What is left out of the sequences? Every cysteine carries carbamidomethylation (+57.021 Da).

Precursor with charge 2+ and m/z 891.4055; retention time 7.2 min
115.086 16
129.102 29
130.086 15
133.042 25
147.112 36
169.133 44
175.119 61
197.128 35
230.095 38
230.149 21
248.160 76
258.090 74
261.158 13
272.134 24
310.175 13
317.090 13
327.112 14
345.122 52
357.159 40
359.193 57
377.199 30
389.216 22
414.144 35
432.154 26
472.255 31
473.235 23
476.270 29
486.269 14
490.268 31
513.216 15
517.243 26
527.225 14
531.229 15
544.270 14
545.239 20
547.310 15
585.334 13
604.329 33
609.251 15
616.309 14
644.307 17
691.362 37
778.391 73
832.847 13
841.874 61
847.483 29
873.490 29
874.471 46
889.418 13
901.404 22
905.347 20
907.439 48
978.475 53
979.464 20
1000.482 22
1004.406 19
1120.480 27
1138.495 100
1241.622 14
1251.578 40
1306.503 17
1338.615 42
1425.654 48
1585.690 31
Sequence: VPCSSLCAESSGAVETK
How sure: 99%
Mods: only the fixed ones
Formula: C71H120N20O29S2
Monoisotopic mass: 1780.7972 Da
Mass error: -0.4 ppm
Cleavages seen: 16 of 16
Order not fixed by the main ion series: none
Fragment assignments:
ion	m/z
y1 +K	147.112
y2 +T	248.160
y3 +E	377.199
y4 +V	476.270
y5 +A	547.310
y6 +G	604.329
y7 +S	691.362
y8 +S	778.391
y9 +E	907.439
y10 +A	978.475
y11 +C	1138.495
y12 +L	1251.578
y13 +S	1338.615
y14 +S	1425.654
y15 +C	1585.690
y16 2+ +P	841.874
b2 +VP	197.128
b3 +C	357.159
b5 +SS	531.229
b6 +L	644.307
b9 +CAE	1004.406
y1-H2O	129.102
y1-NH3	130.086
y2-H2O	230.149
y3-H2O	359.193
y9-H2O	889.418
y11-H2O	1120.480
b5-H2O	513.216
a2	169.133
a6	616.309
int. PC-CO	230.095
int. PC	258.090
int. PCS-H2O	327.112
int. PCS	345.122
int. PCSS	432.154
int. PCSSL	545.239
immonium C(cam)	133.042

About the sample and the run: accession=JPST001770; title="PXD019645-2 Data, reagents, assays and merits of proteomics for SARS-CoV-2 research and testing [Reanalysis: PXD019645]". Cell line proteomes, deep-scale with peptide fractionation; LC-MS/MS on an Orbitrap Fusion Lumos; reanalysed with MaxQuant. Digested with trypsin. Instrument used: Orbitrap Fusion Lumos.